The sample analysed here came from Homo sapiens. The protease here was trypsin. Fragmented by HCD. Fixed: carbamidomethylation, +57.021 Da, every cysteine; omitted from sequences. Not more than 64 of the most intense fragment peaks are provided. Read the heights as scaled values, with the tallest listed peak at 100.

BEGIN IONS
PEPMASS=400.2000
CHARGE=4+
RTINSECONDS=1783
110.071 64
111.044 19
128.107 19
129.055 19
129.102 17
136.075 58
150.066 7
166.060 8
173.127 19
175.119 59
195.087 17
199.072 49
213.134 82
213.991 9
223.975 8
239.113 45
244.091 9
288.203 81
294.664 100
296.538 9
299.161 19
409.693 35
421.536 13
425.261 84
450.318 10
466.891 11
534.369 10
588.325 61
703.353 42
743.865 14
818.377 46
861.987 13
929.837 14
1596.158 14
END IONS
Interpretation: VTHKNEADDYHLR
P(correct): 0.90
Competing matches: nothing close
Chemical formula: C68H104N22O23 | Mass error: +4.0 ppm | Bonds covered: 6 of 12 | Residues whose order the peaks leave open: V1-A7
Peak labels: 110.071 -> immonium H, 136.075 -> immonium Y, 173.127 -> a2, 175.119 -> y1, 213.134 -> y3(2+), 239.113 -> int. TH, 244.091 -> int. NE, 288.203 -> y2, 294.664 -> y4(2+), 409.693 -> y6(2+), 425.261 -> y3, 588.325 -> y4, 703.353 -> y5, 818.377 -> y6